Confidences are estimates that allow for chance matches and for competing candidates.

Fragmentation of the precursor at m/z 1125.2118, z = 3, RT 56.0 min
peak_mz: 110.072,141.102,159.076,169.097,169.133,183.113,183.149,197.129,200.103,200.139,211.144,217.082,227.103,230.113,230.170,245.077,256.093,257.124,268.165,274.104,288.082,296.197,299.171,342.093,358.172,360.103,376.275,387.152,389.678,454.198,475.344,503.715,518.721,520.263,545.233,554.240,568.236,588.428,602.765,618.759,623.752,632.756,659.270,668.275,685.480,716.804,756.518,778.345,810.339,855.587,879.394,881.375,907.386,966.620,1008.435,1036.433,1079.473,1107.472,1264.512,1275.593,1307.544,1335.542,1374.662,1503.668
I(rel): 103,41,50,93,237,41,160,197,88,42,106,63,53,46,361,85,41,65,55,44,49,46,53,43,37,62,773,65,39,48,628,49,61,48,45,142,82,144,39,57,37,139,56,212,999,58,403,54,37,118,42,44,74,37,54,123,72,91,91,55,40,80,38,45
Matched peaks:
376.275 y1
475.344 y2
588.428 y3
685.480 y4
756.518 y5
855.587 y6
503.715 b8++
568.236 b9++
1264.512 b10
632.756 b10++
1335.542 b11
668.275 b11++
716.804 b12++
966.620 y7-NH3
623.752 b10-H2O++
659.270 b11-H2O++
1307.544 a11
141.102 AP-CO internal
159.076 TG internal
169.097 AP internal
169.133 PV-CO internal
183.149 PI-CO internal
197.129 PV internal
200.103 AQ internal
211.144 PI internal
217.082 DT internal
227.103 PE internal
230.113 TGA internal
245.077 DE internal
256.093 DTG-H2O internal
257.124 GAQ internal
268.165 APV internal
274.104 DTG internal
288.082 GDD internal
296.197 PVV internal
299.171 AQV internal
342.093 DDE-H2O internal
358.172 TGAQ internal
360.103 DDE internal
387.152 VGDD internal
520.263 PEHR internal
778.345 PEHREE internal
110.072 imm H
230.170 whole tag
Putative peptide: [Acetyl]-ADPEHREEEEAPVVGDDEDTGAQVAPIVK[TMT6plex]
Reliability: fairly high
Theoretical neutral mass: 3372.6160 Da
Precursor mass error: -0.7 ppm
Cleavages seen: 11 of 28
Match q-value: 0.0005
From protein: Ran-binding protein 1 c (KIW84_065127, A0A9D4WEG6)
Species: Pisum sativum
Neutral mass: 3372.614 Da
Residues the ladder does not order: A1-E8, V13-Q23

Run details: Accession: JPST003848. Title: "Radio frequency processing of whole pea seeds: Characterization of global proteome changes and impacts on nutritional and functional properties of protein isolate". The sample was taken from Lathyrus oleraceus subsp. oleraceus. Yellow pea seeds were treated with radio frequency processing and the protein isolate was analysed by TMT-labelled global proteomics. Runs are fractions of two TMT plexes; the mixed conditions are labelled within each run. Experimental condition: material: seed protein isolate. Cleavage enzyme: trypsin. Spectra were acquired by HCD fragmentation; the instrument was Q Exactive.